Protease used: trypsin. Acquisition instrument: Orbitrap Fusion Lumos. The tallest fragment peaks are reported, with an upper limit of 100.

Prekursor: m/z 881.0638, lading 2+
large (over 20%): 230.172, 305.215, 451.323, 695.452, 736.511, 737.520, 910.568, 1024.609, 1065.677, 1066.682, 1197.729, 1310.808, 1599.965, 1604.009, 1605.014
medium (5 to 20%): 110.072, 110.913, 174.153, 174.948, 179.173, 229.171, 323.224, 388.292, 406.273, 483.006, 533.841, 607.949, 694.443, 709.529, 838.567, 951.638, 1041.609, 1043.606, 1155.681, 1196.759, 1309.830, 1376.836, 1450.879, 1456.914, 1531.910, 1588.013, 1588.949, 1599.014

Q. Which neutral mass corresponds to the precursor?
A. With 1.00728 as the proton mass, (m/z − 1.00728) × 2 = 1760.113 Da.

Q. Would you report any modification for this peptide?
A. Yes, specifically a TMTpro tag on the N-terminus, a TMTpro tag on K1 and a TMTpro tag on K7.

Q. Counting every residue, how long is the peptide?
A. Residues: 7.

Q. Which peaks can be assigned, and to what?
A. 451.32: y1 +K[TMTpro], 695.45: y3 +MI, 1024.61: y6 +TLD, 737.52: b1 +[TMTpro]-K[TMTpro], 838.57: b2 +T, 1066.68: b4 +LD, 533.84: b4^2+, 1197.73: b5 +M, 1310.81: b6 +I, 709.53: a1, 305.22: intact tag

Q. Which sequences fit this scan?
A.
1. [TMTpro]-K[TMTpro]TLDMIK[TMTpro] 99%

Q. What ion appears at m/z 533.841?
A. mz=533.841; ion=b4^2+; description=the first 4 residues (KTLD), charge 2+

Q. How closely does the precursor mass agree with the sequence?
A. Expected m/z 881.0599; deviation +4.5 ppm.

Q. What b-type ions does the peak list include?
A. b1, b2, b4, b5 and b6.